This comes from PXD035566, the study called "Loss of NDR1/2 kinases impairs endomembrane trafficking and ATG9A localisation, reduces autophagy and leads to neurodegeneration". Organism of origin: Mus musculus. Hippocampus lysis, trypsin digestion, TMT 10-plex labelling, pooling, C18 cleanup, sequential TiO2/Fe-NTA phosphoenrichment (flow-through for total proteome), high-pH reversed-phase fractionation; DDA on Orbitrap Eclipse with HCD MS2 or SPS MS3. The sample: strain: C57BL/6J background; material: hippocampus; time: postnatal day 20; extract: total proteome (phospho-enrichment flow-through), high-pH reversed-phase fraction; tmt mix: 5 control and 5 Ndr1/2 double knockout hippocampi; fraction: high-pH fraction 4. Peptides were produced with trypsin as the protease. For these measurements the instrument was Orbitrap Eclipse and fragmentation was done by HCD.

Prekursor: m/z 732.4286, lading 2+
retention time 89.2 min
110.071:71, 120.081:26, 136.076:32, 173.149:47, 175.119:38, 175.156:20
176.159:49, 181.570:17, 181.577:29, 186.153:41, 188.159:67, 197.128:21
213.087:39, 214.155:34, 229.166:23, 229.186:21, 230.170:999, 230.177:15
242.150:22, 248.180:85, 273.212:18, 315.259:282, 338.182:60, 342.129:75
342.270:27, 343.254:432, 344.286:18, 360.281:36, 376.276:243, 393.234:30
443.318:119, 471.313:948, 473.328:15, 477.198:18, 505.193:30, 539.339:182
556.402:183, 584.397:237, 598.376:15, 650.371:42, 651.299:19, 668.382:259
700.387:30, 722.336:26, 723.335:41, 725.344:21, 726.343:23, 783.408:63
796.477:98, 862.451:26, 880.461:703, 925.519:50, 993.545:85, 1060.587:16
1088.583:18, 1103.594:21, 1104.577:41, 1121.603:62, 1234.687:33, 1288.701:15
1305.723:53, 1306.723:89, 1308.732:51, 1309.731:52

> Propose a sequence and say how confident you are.
[TMT6plex]-IQIPDEYK[TMT6plex] - 99%

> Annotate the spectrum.
376.276: y1
539.339: y2
668.382: y3
783.408: y4
880.461: y5
993.545: y6
1121.603: y7
343.254: b1
471.313: b2
584.397: b3
796.477: b5
925.519: b6
1088.583: b7
650.371: y3-18
862.451: y5-18
1103.594: y7-18
1104.577: y7-17
315.259: a1
443.318: a2
556.402: a3
1060.587: a7
213.087: int. PD
214.155: int. QI-28
242.150: int. QI
342.129: int. PDE
505.193: int. PDEY
136.076: Y immonium
230.170: tag ion

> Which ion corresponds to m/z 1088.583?
The peak at m/z 1088.583 belongs to b7, i.e. the first 7 residues (IQIPDEY), charge 1+.

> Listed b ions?
b1, b2, b3, b5, b6 and b7.